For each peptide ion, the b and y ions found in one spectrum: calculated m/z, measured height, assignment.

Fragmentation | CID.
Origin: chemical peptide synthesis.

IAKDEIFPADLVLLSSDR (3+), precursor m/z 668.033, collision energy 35
279.150 (30) b5++
290.146 (70) y2
313.223 (20) b3
345.693 (20) y6++
377.178 (530) y3
395.227 (20) y7++
409.226 (30) b7++
428.250 (80) b4
451.769 (10) y8++
457.753 (10) b8++
464.210 (1000) y4
493.271 (20) b9++
509.282 (10) y9++
544.801 (20) y10++
550.785 (110) b10++
557.293 (120) b5
577.294 (710) y5
593.327 (280) y11++
607.327 (200) b11++
656.861 (420) b12++
690.378 (710) y6
713.403 (430) b13++
723.404 (40) y13++
769.945 (520) b14++
787.925 (10) y14++
789.446 (150) y7
813.461 (540) b15++
817.445 (370) b7
845.438 (30) y15++
856.977 (80) b16++
902.531 (20) y8
909.486 (90) y16++
914.498 (60) b8
945.004 (80) y17++
1017.557 (30) y9
1088.595 (20) y10
1100.562 (30) b10
1185.647 (20) y11
1213.646 (20) b11
1312.715 (30) b12
1425.799 (20) b13

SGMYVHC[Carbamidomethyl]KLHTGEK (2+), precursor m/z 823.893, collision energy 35
276.101 (90) b3
333.177 (120) y3
406.735 (40) y7++
434.225 (360) y4
439.165 (150) b4
482.212 (20) b8++
486.750 (30) y8++
538.233 (140) b5
555.280 (190) y9++
571.283 (350) y5
604.814 (180) y10++
607.284 (120) b10++
657.808 (130) b11++
675.292 (390) b6
684.367 (290) y6
686.318 (280) b12++
750.840 (1000) b13++
751.866 (320) y12++
780.377 (70) y13++
812.462 (200) y7
835.323 (160) b7
963.418 (270) b8
972.493 (600) y8
1076.502 (230) b9
1109.552 (910) y9
1208.620 (160) y10
1213.561 (340) b10
1314.608 (80) b11
1371.630 (60) b12
1500.672 (20) b13
1502.724 (20) y12

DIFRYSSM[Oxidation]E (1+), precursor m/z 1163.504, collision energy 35
532.288 (110) b4
632.223 (20) y5
695.351 (40) b5
782.383 (30) b6
788.324 (20) y6
869.415 (90) b7
935.393 (50) y7
1016.451 (380) b8
1048.477 (1000) y8